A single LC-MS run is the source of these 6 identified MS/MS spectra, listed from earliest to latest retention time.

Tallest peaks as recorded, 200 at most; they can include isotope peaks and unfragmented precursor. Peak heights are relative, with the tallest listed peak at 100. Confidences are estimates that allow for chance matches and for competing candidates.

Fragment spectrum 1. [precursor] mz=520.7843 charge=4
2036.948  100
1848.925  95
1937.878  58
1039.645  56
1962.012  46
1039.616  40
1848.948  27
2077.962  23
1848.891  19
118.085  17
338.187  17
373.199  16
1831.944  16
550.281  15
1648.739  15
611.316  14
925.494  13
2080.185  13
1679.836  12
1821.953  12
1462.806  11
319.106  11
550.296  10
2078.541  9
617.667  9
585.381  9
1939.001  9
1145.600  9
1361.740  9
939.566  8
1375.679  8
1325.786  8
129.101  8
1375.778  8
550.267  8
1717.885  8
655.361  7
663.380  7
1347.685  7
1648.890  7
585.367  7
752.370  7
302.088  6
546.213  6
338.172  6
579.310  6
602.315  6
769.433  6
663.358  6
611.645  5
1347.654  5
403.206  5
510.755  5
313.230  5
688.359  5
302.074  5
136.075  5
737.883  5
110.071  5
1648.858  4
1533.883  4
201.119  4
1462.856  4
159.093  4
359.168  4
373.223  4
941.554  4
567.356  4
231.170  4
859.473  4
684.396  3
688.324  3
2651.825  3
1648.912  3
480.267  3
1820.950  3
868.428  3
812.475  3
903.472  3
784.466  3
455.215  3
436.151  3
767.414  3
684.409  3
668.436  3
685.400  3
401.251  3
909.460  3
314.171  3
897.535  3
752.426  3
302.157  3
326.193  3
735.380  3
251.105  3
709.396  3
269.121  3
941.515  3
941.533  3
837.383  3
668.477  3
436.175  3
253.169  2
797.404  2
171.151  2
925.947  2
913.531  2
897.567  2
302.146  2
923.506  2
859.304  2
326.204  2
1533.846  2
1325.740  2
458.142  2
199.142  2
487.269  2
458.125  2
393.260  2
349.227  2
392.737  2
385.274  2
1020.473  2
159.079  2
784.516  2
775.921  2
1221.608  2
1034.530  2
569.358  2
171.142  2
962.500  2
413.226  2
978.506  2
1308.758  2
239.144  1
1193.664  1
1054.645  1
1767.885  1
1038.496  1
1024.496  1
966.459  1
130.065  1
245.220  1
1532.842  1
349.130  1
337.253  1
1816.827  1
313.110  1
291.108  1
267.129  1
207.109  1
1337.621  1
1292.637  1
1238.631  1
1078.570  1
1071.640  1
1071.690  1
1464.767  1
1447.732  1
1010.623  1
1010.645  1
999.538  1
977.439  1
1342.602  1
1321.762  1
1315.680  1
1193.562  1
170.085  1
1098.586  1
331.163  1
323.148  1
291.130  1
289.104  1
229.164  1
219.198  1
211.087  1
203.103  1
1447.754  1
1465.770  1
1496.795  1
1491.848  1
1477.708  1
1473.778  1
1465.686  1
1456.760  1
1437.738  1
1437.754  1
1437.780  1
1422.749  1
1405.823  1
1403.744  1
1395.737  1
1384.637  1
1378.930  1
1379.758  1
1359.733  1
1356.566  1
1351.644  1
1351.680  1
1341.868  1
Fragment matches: [(118.085, "y1"), (231.170, "y2"), (684.396, "b5"), (812.475, "b6"), (941.515, "b7"), (1054.645, "b8"), (1325.740, "b10"), (663.380, "b10^2"), (1462.806, "b11"), (1533.883, "b12"), (767.414, "b12^2"), (1648.858, "b13"), (550.296, "b13^3"), (868.428, "b14^2"), (579.310, "b14^3"), (925.494, "b15^2"), (1491.848, "y13-18"), (923.506, "b7-18"), (1193.664, "b9-17"), (1308.758, "b10-17"), (1717.885, "b14-18"), (859.473, "b14-18^2"), (1831.944, "b15-18"), (201.119, "a2"), (913.531, "a7"), (110.071, "immonium H"), (159.093, "immonium W"), (685.400, "b5 M+1")]
Peptide candidates: {"VERWLKELRDHADSNIV": "probable, 90%"}
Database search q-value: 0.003 | Measured neutral mass: 2079.108 Da | Order taken from the database: V1-L5, R9-D10

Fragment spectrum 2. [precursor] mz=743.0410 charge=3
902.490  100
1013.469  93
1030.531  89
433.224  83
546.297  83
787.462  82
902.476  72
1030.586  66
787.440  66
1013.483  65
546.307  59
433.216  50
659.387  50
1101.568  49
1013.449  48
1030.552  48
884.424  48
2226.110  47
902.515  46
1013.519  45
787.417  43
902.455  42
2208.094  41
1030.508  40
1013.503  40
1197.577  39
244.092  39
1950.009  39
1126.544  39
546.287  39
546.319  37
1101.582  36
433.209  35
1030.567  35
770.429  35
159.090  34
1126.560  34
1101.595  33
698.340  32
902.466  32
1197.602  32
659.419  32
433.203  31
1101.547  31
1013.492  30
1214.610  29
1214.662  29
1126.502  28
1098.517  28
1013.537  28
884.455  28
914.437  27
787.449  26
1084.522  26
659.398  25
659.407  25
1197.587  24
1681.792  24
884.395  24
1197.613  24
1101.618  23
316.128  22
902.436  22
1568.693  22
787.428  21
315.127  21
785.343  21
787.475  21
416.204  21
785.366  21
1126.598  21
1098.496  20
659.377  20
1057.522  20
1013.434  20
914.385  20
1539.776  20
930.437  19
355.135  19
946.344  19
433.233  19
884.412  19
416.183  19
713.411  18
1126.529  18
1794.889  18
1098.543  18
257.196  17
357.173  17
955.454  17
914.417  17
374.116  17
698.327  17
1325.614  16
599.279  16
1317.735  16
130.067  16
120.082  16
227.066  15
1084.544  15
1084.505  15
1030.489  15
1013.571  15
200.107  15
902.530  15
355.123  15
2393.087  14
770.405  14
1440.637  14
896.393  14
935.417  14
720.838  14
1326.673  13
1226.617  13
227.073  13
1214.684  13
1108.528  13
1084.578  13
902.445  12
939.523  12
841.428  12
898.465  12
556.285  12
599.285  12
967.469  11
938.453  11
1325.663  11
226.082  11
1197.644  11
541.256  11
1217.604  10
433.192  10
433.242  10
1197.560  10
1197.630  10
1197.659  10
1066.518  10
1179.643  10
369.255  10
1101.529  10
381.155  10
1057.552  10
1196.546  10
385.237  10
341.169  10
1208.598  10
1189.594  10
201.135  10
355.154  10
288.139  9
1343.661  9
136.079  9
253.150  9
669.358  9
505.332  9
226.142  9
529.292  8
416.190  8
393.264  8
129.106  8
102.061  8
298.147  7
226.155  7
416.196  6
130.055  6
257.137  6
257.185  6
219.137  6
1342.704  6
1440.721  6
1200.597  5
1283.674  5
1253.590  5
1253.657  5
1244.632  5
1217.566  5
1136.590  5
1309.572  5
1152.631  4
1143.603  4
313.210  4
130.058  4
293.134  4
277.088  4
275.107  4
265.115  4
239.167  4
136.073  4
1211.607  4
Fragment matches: [(433.216, "y4"), (546.297, "y5"), (659.387, "y6"), (787.440, "y7"), (902.466, "y8"), (1030.531, "y9"), (1101.568, "y10"), (1214.662, "y11"), (1343.661, "y12"), (698.340, "b6"), (884.412, "b7"), (1013.449, "b8"), (1126.544, "b9"), (1197.577, "b10"), (599.279, "b10^2"), (1325.614, "b11"), (1440.637, "b12"), (720.838, "b12^2"), (1568.693, "b13"), (1681.792, "b14"), (841.428, "b14^2"), (1794.889, "b15"), (416.183, "y4-17"), (770.429, "y7-17"), (884.455, "y8-18"), (1013.503, "y9-17"), (1084.544, "y10-17"), (1197.613, "y11-17"), (1325.663, "y12-18"), (1326.673, "y12-17"), (341.169, "b6-17^2"), (1108.528, "b9-18"), (967.469, "b16-17^2"), (1098.543, "a9"), (315.127, "int. AQD"), (357.173, "int. DQL"), (374.116, "int. DEE"), (785.343, "int. PKDEEW"), (159.090, "immonium W")]
Peptide candidates: {"VPKDEEWELAQDQLIRNSG": "secure, 99%"}
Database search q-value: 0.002 | Protein's organism: Homo sapiens | Measured neutral mass: 2226.101 Da | Order taken from the database: V1-E6, R16-G19

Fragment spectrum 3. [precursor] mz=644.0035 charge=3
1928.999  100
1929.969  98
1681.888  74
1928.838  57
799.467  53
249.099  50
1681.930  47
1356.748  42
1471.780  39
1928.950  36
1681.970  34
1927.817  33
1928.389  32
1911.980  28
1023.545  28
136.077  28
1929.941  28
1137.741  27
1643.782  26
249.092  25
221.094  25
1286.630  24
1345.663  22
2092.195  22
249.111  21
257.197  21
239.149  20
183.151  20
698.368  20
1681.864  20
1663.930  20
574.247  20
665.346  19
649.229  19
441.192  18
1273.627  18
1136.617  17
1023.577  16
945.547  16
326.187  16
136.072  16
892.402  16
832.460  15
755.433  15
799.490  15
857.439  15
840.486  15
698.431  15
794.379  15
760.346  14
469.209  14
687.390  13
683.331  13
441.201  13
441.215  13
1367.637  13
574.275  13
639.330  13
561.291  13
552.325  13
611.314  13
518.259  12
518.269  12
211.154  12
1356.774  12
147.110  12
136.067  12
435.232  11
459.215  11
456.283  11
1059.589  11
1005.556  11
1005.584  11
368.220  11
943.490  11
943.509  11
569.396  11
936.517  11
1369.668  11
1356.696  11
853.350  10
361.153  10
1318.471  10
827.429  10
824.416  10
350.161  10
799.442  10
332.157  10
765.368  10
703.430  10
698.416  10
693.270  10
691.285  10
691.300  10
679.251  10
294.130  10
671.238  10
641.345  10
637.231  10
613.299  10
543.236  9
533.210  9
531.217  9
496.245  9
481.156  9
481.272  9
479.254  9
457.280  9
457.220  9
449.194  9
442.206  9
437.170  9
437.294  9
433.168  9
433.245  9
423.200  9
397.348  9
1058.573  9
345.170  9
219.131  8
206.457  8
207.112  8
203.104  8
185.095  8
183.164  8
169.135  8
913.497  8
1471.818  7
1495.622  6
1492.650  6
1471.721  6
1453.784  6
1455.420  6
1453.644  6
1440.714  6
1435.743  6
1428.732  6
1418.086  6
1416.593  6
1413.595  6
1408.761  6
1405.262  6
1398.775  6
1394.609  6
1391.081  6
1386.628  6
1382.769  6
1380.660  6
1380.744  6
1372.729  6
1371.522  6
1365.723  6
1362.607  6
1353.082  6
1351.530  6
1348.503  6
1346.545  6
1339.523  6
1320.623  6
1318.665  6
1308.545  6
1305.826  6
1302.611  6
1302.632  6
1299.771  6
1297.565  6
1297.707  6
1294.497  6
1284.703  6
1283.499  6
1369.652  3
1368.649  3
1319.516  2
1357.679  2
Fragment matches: [(456.283, "y4"), (569.396, "y5"), (698.416, "y6"), (799.467, "y7"), (936.517, "y8"), (1023.545, "y9"), (1136.617, "y10"), (1356.748, "y12"), (1471.780, "y13"), (1681.888, "y15"), (249.099, "b2"), (574.275, "b5"), (368.220, "y3-17"), (1005.556, "y9-18"), (641.345, "y11-18^2"), (1453.784, "y13-18"), (1663.930, "y15-18"), (832.460, "y15-18^2"), (441.215, "b4-18"), (1929.969, "precursor"), (136.077, "immonium Y")]
Peptide candidates: {"[-17.0265]-QHPIDGYLSHTELAPLR": "secure, 99%"}
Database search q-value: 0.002 | Protein's organism: Homo sapiens | Measured neutral mass: 1928.989 Da | Order taken from the database: Q1-H2, P3-I4, G6-Y7, A14-R17

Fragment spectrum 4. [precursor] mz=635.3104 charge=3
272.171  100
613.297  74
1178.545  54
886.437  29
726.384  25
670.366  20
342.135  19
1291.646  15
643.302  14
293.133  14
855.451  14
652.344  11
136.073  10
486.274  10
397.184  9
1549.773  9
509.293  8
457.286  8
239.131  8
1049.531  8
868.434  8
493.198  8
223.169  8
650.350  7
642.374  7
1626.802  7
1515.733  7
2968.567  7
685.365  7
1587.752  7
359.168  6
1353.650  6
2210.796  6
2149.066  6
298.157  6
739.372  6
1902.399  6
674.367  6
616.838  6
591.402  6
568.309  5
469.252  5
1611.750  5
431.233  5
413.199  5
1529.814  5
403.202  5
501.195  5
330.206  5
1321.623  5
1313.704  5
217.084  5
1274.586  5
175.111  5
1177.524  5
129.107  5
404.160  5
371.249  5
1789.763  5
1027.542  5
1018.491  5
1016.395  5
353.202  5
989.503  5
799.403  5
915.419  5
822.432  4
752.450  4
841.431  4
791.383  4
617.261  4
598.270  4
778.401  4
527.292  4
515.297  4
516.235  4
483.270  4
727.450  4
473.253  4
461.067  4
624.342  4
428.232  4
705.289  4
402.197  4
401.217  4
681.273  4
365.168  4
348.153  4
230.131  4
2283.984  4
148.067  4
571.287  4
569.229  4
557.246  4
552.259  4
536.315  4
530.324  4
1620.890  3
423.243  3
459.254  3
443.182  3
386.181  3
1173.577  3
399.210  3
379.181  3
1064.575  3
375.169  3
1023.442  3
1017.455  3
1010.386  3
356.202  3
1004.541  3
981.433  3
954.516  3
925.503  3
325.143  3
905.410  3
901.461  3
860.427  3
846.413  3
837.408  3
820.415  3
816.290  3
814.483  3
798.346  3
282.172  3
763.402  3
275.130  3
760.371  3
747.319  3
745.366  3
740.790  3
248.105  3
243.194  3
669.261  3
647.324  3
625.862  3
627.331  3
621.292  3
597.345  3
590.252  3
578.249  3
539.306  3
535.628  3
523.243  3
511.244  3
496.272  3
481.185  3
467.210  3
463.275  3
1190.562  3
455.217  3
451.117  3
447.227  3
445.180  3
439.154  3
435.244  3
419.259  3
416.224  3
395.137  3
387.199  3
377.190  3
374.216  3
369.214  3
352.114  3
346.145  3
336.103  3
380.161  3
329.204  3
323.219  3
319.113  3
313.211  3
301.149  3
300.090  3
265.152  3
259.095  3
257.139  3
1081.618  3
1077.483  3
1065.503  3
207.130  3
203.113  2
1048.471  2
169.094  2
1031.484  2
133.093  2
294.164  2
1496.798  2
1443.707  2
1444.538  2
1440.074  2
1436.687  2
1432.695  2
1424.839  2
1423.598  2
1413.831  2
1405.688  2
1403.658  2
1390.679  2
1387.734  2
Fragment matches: [(272.171, "y2"), (387.199, "y3"), (516.235, "y4"), (613.297, "y5"), (726.384, "y6"), (855.451, "y7"), (428.232, "y7^2"), (1018.491, "y8"), (1390.679, "y12"), (571.287, "b6"), (670.366, "b7"), (886.437, "b9"), (1049.531, "b10"), (1178.545, "b11"), (1291.646, "b12"), (298.157, "y5-18^2"), (837.408, "y7-18"), (1443.707, "y13-18"), (496.272, "b5-18"), (652.344, "b7-18"), (739.372, "b8-18"), (868.434, "b9-18"), (1031.484, "b10-18"), (642.374, "a7"), (217.084, "int. SE"), (342.135, "int. PED"), (455.217, "int. LPED"), (136.073, "immonium Y")]
Peptide candidates: {"TPMLAGVSEYELPEDPR": "secure, 99%"}
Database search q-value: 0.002 | Protein's organism: Homo sapiens | Measured neutral mass: 1902.909 Da | Order taken from the database: T1-A5, S8-E9, P16-R17

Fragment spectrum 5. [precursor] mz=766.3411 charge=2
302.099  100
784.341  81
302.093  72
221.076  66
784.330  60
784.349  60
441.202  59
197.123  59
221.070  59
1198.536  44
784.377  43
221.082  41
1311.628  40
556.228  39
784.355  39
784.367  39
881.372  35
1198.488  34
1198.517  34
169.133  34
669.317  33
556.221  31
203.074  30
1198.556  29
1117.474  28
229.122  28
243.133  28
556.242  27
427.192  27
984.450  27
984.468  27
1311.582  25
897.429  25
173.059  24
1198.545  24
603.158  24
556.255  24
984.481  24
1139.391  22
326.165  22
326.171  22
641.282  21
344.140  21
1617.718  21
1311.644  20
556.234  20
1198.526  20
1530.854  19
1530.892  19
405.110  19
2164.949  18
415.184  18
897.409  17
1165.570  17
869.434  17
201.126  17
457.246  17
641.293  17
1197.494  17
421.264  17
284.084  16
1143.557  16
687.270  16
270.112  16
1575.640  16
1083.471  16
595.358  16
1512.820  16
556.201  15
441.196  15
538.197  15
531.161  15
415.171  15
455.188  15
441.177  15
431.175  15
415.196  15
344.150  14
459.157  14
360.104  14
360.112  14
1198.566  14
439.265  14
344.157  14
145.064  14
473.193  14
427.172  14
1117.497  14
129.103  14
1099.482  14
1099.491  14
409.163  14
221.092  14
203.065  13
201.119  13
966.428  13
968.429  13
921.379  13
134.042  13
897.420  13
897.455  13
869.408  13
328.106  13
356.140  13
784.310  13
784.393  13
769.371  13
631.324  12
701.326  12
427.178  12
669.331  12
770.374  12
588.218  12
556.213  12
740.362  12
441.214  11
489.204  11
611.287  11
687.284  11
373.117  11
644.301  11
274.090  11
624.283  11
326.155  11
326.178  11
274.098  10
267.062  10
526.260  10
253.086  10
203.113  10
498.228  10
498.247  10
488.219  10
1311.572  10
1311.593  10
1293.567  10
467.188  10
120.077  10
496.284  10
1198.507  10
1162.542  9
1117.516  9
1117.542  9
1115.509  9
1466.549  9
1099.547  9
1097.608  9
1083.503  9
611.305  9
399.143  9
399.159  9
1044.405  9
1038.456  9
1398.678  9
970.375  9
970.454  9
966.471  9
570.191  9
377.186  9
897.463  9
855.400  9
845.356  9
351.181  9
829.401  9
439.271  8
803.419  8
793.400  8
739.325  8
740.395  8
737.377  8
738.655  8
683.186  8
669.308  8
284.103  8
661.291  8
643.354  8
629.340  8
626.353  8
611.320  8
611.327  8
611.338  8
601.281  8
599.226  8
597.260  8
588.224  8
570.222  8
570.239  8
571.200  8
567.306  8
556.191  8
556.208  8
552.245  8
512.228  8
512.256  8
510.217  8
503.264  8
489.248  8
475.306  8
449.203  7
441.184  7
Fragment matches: [(134.042, "y1"), (221.076, "y2"), (449.203, "y4"), (921.379, "y8"), (1117.497, "y10"), (173.059, "b2"), (302.099, "b3"), (415.184, "b4"), (512.228, "b5"), (611.305, "b6"), (740.362, "b7"), (855.400, "b8"), (970.375, "b9"), (1083.471, "b10"), (1198.517, "b11"), (1311.582, "b12"), (1398.678, "b13"), (203.065, "y2-18"), (431.175, "y4-18"), (1099.482, "y10-18"), (284.084, "b3-18"), (1293.567, "b12-18"), (145.064, "a2"), (274.098, "a3")]
Peptide candidates: {"DGELPVEDDIDLSD": "secure, 99%"}
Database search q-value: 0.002 | Protein's organism: Homo sapiens | Measured neutral mass: 1530.668 Da | Order taken from the database: D1-G2

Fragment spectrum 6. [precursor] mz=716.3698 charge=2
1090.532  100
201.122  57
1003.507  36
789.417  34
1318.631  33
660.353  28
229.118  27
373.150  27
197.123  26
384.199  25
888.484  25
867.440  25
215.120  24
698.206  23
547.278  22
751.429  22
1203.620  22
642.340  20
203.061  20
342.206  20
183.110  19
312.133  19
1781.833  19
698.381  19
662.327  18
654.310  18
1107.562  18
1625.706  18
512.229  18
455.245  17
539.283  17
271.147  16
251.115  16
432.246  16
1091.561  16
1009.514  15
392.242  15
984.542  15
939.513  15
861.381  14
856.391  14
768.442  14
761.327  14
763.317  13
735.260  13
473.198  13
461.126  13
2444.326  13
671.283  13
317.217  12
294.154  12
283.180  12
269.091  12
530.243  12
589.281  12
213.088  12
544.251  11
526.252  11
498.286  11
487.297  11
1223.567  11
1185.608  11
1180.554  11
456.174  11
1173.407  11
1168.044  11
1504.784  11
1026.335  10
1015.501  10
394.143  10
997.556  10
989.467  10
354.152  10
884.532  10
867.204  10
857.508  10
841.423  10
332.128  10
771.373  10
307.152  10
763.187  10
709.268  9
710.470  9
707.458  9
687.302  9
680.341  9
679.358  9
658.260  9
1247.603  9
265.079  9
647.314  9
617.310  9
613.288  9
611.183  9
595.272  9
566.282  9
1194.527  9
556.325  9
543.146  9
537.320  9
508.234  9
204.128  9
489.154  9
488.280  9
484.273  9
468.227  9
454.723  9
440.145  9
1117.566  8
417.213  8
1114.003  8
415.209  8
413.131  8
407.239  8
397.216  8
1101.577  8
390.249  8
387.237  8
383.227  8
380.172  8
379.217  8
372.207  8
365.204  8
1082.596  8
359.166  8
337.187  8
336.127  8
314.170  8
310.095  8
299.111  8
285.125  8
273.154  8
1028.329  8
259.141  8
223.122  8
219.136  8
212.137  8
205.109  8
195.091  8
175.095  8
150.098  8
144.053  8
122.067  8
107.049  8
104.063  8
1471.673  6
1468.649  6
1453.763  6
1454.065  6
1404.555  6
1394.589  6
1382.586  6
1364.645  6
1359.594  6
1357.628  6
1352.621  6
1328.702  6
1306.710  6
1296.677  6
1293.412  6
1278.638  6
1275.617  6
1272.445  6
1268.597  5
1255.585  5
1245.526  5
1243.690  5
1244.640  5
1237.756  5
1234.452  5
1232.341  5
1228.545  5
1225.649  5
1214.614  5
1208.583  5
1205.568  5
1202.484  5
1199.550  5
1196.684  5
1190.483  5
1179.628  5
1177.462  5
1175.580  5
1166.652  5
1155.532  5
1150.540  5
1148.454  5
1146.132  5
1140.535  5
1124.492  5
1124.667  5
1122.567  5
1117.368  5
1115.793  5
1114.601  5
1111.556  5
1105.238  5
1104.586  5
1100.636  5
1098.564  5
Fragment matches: [(204.128, "y2"), (317.217, "y3"), (432.246, "y4"), (547.278, "y5"), (660.353, "y6"), (789.417, "y7"), (888.484, "y8"), (1003.507, "y9"), (1090.532, "y10"), (1203.620, "y11"), (1318.631, "y12"), (229.118, "b2"), (342.206, "b3"), (544.251, "b5"), (415.209, "y4-17"), (530.243, "y5-17"), (642.340, "y6-18"), (771.373, "y7-18"), (1185.608, "y11-18"), (526.252, "b5-18"), (867.440, "b8-18"), (201.122, "a2")]
Peptide candidates: {"IDLSDVELDDLGK": "secure, 99%"}
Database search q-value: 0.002 | Protein's organism: Homo sapiens | Measured neutral mass: 1430.725 Da | Order taken from the database: G12-K13

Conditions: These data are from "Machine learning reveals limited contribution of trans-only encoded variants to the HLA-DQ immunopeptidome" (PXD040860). Organism: Homo sapiens. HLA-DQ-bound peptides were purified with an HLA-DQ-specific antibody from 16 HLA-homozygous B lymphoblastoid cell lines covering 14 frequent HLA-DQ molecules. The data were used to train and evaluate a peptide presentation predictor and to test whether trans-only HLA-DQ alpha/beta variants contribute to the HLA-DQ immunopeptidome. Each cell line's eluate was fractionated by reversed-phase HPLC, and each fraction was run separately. Sample conditions: run type: fraction series; strain: IHW09063; material: HLA-homozygous B lymphoblastoid cells; medium: RPMI with 15% fetal bovine serum and sodium pyruvate; extract: HLA-DQ-bound peptides (SPVL3 antibody affinity eluate); fraction: RP-HPLC fraction 22. The workflow contained no protease digestion step. The data come from TripleTOF 5600.